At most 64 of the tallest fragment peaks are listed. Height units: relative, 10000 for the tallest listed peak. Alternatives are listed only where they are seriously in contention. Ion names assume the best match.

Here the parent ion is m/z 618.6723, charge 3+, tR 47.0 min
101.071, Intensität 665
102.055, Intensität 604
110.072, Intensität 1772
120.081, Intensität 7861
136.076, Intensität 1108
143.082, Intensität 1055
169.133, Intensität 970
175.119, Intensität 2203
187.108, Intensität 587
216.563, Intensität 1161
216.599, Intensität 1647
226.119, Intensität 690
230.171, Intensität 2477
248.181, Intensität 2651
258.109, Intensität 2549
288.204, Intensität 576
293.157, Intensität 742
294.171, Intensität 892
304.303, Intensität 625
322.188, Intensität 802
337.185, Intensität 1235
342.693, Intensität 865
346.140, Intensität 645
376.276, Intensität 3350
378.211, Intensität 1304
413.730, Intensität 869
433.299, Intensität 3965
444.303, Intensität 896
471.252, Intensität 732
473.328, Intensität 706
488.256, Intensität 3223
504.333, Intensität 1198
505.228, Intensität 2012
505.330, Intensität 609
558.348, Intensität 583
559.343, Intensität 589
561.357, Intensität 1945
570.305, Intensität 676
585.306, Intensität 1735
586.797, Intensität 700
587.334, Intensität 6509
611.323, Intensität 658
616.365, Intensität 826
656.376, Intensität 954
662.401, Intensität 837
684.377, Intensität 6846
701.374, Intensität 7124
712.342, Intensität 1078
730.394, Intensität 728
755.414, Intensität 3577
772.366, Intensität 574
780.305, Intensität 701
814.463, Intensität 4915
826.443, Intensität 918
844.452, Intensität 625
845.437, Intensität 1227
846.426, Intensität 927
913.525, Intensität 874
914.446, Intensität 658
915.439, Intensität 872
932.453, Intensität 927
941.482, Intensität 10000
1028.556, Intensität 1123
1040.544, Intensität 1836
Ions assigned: 102.055 E immonium, 143.082 int(AA), 175.119 y1+, 230.171 cleaved tag, 258.109 int(AAD), 288.204 y2+, 294.171 y5++, 488.256 b2+, 570.305 y5-NH3+, 585.306 b3+, 587.334 y5+, 684.377 b4+, 701.374 y6+, 755.414 b5+, 814.463 y7+, 826.443 b6+, 913.525 y8+, 941.482 b7+, 1028.556 y9+, 1040.544 b8+
Proposed peptides: {"(+229.16)-EEPVAADVINPMALR": "very strong"}
Mods: a TMT 6/10/11-plex tag on the N-terminus | Calculated monoisotopic mass: 1852.9920 Da | Intensity explained: 52% | Cleavages seen: 11 of 14 | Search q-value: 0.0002 | Protein: U4/U6.U5 tri-snRNP-associated protein 1 (Sart1, Q5XIW8) | Residues: 148-162 | Taxon: Rattus norvegicus | Stretches of unproven order: E1-E2, P11-A13

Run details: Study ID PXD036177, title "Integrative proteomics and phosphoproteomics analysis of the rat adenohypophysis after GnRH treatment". The origin of the sample is Rattus norvegicus. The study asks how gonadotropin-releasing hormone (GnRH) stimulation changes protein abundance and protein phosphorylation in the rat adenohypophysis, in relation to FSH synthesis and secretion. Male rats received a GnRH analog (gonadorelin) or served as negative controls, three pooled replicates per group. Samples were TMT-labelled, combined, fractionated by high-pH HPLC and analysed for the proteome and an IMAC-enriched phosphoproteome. Experimental condition: material: adenohypophysis; multiplexed conditions: negative control and GnRH (gonadorelin) treated. The peptides result from digestion with trypsin. Instrument used: Q Exactive HF. Fragmentation used: HCD.